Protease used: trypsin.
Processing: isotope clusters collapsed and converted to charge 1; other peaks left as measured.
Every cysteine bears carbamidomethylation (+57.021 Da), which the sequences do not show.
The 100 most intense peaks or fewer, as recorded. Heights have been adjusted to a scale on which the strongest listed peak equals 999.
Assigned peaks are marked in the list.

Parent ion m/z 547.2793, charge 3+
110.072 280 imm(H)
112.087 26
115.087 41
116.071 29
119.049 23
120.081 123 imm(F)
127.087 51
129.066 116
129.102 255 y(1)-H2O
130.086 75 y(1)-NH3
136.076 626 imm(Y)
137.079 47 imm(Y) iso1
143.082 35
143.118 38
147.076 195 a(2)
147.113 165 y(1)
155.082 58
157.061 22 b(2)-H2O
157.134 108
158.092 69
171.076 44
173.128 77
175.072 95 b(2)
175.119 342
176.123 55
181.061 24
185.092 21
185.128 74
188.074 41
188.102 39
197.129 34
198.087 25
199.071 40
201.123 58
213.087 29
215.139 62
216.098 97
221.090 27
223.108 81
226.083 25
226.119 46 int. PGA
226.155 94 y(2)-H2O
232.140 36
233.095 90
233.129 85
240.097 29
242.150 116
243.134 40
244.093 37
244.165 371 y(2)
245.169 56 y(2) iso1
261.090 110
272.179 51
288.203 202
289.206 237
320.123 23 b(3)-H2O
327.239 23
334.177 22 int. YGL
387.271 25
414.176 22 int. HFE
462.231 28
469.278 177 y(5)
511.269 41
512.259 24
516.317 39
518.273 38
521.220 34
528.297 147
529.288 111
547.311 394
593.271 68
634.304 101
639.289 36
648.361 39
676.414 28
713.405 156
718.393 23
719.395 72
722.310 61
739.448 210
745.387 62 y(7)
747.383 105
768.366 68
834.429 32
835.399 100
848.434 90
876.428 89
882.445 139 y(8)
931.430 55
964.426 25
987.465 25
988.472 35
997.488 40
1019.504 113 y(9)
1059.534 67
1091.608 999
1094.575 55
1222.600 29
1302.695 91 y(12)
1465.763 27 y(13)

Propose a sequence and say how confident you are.
1. SSYGLLHHFEPGAPK 0.99

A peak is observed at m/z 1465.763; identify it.
What appears at m/z 1465.763 is y(13), namely the last 13 residues (YGLLHHFEPGAPK), charge 1+.

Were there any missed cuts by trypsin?
There are none.

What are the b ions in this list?
b2.

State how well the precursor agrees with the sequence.
The theoretical value, m/z 547.2791, yields a relative error of +0.4 ppm.